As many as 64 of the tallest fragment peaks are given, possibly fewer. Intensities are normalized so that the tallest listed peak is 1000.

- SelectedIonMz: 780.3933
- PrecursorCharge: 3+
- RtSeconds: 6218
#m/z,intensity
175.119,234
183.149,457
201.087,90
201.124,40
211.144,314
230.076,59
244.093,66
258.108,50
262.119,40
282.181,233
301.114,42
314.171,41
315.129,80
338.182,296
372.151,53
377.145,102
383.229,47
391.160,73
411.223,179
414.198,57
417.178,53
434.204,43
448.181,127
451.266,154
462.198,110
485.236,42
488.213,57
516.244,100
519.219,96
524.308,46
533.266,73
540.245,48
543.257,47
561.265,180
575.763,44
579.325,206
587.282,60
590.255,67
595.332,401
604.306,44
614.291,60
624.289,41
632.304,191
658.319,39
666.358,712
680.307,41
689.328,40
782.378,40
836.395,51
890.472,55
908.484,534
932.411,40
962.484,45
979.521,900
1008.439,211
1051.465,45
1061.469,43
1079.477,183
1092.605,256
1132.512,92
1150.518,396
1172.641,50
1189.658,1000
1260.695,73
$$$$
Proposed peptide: FGGEAVAFGGDAAPLAELSQLYR
Reliability: very high
Modifications: none; Calculated mass: 2338.1594 Da; Mass error: -0.6 ppm; Bond coverage: 17 of 22; Source protein: Phosphoribosylformylglycinamidine synthase subunit PurL (purL, A1B943); Protein positions: 689-711; Order taken from the database: F1-G3, F8-G9, G10-D11, E17-L18
Ion assignments: y1 at 175.12, int(PL-CO) at 183.15, int(EA) at 201.09, int(LS) at 201.12, int(PL) at 211.14, int(GGD) at 230.08, int(GGE) at 244.09, int(GEA) at 258.11, b3 at 262.12, int(APL) at 282.18, int(GGDA) at 301.11, int(LAE) at 314.17, int(GGEA) at 315.13, y2 at 338.18, int(FGGD) at 377.15, b4 at 391.16, int(PLAE) at 411.22, a5 at 434.20, y3 at 451.27, b5 at 462.20, int(PLAEL) at 524.31, b6-H2O at 543.26, b6 at 561.27, y4 at 579.33, y10++ at 595.33, a7 at 604.31, b7-H2O at 614.29, b7 at 632.30, y5 at 666.36, b9 at 836.40, y7-H2O at 890.47, y7 at 908.48, y8 at 979.52, b11 at 1008.44, b12-H2O at 1061.47, b12 at 1079.48, y9 at 1092.61, b13-H2O at 1132.51, b13 at 1150.52, y10-NH3 at 1172.64, y10 at 1189.66, y11 at 1260.70

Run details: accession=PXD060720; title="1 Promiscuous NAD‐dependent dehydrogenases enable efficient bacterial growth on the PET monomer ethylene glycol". The sample comes from Paracoccus denitrificans SD1. Sample details: material: cells. Protease: trypsin. Precursors were fragmented using HCD; instrument: Orbitrap Exploris 480.